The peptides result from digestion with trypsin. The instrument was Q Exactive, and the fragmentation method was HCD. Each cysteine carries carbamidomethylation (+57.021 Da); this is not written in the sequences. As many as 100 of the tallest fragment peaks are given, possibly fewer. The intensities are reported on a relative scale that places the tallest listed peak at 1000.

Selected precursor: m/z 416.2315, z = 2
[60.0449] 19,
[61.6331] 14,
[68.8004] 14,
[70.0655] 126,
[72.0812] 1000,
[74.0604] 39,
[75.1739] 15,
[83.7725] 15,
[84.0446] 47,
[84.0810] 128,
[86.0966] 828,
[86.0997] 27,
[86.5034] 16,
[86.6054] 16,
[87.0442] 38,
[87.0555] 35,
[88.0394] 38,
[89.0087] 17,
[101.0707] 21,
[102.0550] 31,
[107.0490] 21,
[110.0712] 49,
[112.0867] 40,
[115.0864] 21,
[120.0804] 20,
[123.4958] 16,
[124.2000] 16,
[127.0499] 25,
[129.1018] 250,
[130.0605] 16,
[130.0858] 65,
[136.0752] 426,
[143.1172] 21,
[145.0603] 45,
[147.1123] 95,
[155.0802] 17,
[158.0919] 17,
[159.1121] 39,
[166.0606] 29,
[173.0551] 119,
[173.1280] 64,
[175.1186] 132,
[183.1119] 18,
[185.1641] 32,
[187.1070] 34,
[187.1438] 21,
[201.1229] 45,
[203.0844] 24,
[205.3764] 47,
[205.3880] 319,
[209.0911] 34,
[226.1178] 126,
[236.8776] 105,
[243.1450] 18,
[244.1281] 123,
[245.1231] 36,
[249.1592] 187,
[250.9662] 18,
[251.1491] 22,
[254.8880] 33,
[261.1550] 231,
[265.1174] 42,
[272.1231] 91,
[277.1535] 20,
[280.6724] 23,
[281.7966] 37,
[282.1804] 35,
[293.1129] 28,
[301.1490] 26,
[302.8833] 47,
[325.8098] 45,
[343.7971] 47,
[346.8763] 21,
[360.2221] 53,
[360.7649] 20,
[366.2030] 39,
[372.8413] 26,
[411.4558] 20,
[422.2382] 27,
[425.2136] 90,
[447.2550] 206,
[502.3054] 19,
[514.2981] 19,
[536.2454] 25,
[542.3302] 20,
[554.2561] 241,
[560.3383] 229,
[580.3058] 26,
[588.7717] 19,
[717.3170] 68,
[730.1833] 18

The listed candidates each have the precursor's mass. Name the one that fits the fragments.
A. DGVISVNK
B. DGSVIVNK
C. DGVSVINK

A, that is, DGVISVNK. Matched b and y ions: 8 for A, 4 for B and 6 for C.

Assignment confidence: 99%
Labelled peaks: 60.04 is Imm-S; 72.08 is Imm-V; 84.08 is Imm-K-17; 86.10 is Imm-L/I; 87.06 is Imm-N; 88.04 is a1; 129.10 is y1-18; 130.09 is y1-17; 145.06 is a2; 147.11 is y1; 159.11 is internal SV-28; 173.06 is b2; 173.13 is internal IS-28; 183.11 is internal IS-18; 187.11 is internal SV; 201.12 is internal IS; 243.15 is y2-18; 244.13 is a3; 261.16 is y2; 272.12 is b3; 280.67 is y5^2+; 301.15 is internal SVN; 360.22 is y3; 447.26 is y4; 542.33 is y5-18; 560.34 is y5